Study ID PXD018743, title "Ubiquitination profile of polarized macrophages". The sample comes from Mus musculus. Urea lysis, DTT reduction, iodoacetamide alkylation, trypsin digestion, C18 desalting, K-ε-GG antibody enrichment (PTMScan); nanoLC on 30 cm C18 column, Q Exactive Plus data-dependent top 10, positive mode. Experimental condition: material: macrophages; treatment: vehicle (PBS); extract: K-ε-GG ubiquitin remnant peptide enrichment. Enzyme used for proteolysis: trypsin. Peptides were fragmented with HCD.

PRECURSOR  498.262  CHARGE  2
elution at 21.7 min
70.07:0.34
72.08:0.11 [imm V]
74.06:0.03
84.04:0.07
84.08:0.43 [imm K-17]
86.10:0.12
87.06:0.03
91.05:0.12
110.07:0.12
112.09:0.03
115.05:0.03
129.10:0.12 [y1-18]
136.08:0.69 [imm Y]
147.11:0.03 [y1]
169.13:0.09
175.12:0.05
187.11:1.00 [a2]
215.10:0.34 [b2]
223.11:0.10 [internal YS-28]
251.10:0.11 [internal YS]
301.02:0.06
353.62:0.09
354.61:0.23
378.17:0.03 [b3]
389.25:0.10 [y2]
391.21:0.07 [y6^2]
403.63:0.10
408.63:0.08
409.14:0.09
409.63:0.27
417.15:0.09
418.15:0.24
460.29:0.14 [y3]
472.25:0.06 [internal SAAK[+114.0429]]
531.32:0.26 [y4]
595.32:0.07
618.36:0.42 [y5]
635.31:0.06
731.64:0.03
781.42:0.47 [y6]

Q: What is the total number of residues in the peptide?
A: 8 residues in total.

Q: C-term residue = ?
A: That is lysine (K).

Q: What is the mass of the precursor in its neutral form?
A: Taking the proton mass 1.00728 off the m/z and then multiplying by 2 gives 994.509 Da.

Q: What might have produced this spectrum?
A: DVYSAAK[+114.0429]K - 99%